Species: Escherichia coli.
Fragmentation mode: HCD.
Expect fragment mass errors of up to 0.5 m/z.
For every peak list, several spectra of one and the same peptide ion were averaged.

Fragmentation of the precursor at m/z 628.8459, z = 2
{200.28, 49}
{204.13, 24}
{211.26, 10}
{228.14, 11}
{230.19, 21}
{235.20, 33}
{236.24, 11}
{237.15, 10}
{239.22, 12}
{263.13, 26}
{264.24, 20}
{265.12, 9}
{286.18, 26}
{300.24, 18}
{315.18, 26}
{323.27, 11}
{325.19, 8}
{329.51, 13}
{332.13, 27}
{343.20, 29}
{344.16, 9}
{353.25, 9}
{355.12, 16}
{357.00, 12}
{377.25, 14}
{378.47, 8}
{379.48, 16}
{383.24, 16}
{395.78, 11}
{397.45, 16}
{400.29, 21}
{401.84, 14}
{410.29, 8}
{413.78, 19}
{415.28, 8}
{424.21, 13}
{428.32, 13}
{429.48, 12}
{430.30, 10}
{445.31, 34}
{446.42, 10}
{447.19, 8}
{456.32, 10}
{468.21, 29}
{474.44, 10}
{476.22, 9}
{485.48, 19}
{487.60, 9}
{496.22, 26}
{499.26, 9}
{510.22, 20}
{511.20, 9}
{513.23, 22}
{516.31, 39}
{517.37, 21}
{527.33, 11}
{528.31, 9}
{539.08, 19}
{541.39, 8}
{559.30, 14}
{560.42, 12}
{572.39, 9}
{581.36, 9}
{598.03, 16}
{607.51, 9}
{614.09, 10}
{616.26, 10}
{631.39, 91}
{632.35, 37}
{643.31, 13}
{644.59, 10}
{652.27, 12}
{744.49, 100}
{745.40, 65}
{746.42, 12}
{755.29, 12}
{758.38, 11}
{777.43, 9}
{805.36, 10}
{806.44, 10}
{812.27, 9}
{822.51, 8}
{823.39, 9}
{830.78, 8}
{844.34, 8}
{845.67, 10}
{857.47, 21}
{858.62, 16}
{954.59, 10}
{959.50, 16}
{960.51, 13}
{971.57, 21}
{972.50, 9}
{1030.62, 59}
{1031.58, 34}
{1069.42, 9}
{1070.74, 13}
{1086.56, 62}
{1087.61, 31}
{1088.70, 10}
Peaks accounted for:
y2: 204.13
y3: 332.13
y4: 445.31
y5: 516.31
y6: 631.39
y7: 744.49
y8: 857.47
y9: 971.57
y10: 1086.56
b3: 286.18
b4: 400.29
b5: 513.23
y3-NH3: 315.18
y5-NH3: 499.26
b4-NH3: 383.24
b5-NH3: 496.22
y4 M+1: 446.42
y6 M+1: 632.35
y9 M+1: 972.50
y10 M+1: 1087.61
Candidates, best first:
1. AVDNLIDALQGK: 99%
Modifications: none | Chemical formula: C54H93N15O19 | Theoretical neutral mass: 1255.6772 Da | Protein's organism: Escherichia coli | Residues whose order the peaks leave open: A1-V2, G11-K12